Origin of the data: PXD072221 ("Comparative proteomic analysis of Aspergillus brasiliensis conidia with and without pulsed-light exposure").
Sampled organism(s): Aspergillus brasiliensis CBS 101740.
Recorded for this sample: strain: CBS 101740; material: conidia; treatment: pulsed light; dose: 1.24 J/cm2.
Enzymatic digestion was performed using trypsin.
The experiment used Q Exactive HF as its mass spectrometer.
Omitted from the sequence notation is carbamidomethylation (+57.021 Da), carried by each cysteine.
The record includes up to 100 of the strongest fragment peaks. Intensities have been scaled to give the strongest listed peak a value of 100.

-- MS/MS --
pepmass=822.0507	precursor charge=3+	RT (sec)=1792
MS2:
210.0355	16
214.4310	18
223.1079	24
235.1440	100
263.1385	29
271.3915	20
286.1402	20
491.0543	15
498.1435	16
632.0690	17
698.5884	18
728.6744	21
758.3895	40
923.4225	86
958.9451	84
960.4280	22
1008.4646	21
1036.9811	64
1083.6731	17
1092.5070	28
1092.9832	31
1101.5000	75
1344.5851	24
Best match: YVEGVAPEEHVDRSATEEYAGR (confidence 60%)
Observed mass: 2463.130 Da
What each peak is:
a2: 235.14
b2: 263.14
internal VEG: 286.14
y16^2: 923.42
y17^2: 958.95
y18^2: 1008.46
y19^2: 1036.98
y20-H2O^2: 1092.51
y20-NH3^2: 1092.98
y20^2: 1101.50